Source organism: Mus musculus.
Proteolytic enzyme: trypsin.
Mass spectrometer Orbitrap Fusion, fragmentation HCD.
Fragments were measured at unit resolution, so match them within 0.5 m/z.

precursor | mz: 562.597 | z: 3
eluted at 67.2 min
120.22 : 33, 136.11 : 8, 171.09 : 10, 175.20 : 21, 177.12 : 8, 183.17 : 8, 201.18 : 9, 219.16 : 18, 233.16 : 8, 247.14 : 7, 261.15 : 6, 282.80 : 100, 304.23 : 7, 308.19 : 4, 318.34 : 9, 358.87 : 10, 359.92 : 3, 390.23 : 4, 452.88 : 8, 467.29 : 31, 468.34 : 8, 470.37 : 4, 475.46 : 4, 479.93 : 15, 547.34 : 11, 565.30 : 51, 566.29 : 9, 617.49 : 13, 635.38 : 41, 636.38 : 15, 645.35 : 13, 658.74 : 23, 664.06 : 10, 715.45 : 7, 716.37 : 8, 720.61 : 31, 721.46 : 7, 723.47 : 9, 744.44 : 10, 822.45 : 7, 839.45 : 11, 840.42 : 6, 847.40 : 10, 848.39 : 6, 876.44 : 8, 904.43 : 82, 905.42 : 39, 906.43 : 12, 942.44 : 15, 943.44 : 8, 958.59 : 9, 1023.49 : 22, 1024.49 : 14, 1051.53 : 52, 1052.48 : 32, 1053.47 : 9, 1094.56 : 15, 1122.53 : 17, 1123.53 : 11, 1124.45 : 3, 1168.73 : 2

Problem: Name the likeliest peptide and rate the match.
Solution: {"DMIREVCGFAPYER": "very strong"}

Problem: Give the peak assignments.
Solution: 120.22 -> immonium F, 136.11 -> immonium Y, 175.20 -> y1, 219.16 -> a2, 247.14 -> b2, 282.80 -> y4²⁺, 304.23 -> y2, 318.34 -> y5²⁺, 452.88 -> b8²⁺, 467.29 -> y3, 468.34 -> y3 isotope, 547.34 -> y4-NH3, 635.38 -> y5, 636.38 -> y5 isotope, 645.35 -> b5, 664.06 -> y11²⁺, 716.37 -> a6, 720.61 -> y12²⁺, 744.44 -> b6, 822.45 -> y7-NH3, 839.45 -> y7, 840.42 -> y7 isotope, 847.40 -> b7, 848.39 -> b7 isotope, 904.43 -> b8, 905.42 -> b8 isotope, 942.44 -> y8, 943.44 -> y8 isotope, 1023.49 -> y9-H2O or a9, 1051.53 -> b9, 1052.48 -> b9 isotope, 1122.53 -> b10, 1123.53 -> b10 isotope